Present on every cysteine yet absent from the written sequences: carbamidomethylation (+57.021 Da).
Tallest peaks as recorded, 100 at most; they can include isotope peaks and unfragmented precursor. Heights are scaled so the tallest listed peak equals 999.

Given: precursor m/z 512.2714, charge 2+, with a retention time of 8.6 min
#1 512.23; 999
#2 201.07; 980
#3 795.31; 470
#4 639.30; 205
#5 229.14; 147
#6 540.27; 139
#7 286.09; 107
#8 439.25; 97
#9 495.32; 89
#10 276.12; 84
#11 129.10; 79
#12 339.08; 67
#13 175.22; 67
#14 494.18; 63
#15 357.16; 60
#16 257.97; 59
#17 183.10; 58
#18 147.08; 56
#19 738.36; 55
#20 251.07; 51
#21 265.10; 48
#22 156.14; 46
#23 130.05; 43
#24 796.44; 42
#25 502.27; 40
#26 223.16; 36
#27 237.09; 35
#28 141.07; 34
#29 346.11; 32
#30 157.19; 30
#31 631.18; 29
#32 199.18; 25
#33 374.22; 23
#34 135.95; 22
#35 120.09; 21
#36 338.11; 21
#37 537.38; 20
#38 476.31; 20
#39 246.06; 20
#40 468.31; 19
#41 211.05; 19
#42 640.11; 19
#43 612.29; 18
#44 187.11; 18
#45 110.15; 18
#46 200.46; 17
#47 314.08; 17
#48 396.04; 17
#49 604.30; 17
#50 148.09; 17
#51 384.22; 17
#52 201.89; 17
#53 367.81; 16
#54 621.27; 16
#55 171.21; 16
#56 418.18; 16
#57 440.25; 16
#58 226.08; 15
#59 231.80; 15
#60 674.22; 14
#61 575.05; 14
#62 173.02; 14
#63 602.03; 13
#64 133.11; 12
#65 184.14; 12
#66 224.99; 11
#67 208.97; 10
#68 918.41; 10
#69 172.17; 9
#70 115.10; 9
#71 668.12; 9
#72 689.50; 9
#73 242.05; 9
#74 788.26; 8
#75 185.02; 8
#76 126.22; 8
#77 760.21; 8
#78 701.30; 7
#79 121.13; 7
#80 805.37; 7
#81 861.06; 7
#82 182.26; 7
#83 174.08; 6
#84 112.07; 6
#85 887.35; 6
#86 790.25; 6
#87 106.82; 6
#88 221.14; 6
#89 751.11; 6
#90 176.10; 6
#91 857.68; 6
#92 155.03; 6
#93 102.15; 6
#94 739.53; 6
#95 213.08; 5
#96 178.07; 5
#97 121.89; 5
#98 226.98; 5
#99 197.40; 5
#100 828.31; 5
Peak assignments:
m/z 129.10: y_1-H2O
m/z 135.95: imm(Y)
m/z 147.08: y_1
m/z 201.07: a_2
m/z 229.14: b_2
m/z 276.12: y_2
m/z 286.09: b_3
m/z 357.16: a_4
m/z 439.25: y_3
m/z 440.25: y_3 M+1
m/z 540.27: y_4
m/z 639.30: y_5
m/z 640.11: y_5 M+1
m/z 738.36: y_6
m/z 739.53: y_6 M+1
m/z 795.31: y_7
m/z 796.44: y_7 M+1
Call: DIGVVTYEK - almost certain
Modifications: none
Elemental formula: C46H74N10O16
Calculated monoisotopic mass: 1022.5284 Da
Error: -0.2 ppm
Explained intensity: 50%
Cleavages seen: 7 of 8
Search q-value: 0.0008
Order not shown by the fragments: D1-I2

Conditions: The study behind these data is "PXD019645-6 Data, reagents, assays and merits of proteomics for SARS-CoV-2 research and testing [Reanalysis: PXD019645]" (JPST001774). Digestion of the proteins employed trypsin. The measurements were made on Orbitrap Fusion Lumos. Low-resolution MS/MS; allow 0.5 m/z on fragment masses.